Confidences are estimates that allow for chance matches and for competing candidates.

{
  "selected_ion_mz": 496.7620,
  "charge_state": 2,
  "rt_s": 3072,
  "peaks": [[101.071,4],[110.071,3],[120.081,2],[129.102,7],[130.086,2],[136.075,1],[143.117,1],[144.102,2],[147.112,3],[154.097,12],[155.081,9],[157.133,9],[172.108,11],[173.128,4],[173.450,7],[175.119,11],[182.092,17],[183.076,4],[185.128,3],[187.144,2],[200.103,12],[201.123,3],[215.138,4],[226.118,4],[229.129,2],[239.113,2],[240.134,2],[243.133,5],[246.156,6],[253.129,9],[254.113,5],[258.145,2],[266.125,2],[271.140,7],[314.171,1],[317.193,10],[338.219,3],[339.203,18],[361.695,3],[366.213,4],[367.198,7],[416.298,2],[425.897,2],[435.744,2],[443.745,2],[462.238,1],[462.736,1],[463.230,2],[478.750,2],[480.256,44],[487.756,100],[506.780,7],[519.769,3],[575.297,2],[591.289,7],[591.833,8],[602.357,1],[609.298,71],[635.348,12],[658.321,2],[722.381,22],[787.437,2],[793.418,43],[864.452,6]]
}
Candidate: QAAIEYAAR
Probability correct: 0.99
Other candidates: none close
PTMs: none | Formula: C43H69N13O14 | Precursor mass error: +0.8 ppm | Taxon: Enterocloster citroniae | Observed mass: 991.509 Da | Residues whose order the peaks leave open: none
Interpreted peaks: parent-H2O++ 487.756, y5 609.298, y4 480.256, y7 793.418, y6 722.381, b2-H2O 182.092, b2 200.103, a2 172.108, y1 175.119, y3 317.193, b3-H2O 253.129, internal-AI-CO 157.133, b4-NH3 367.198, b3 271.140, y5-H2O 591.289, y8 864.452, y2 246.156, internal-IE 243.133, b3-NH3 254.113, b2-NH3 183.076, b4-H2O 366.213, a1 101.071, internal-IE-CO 215.138, y6++ 361.695, internal-AI 185.128, b6-H2O 658.321, y4-NH3 463.230, y2-NH3 229.129, immonium Y 136.075, internal-AIE 314.171

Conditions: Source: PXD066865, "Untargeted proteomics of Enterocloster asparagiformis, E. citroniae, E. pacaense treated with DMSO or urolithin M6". The sample: material: cell lysate; treatment: vehicle (DMSO); time: 4 h. Digestion enzyme: trypsin. For these measurements the instrument was Orbitrap Fusion.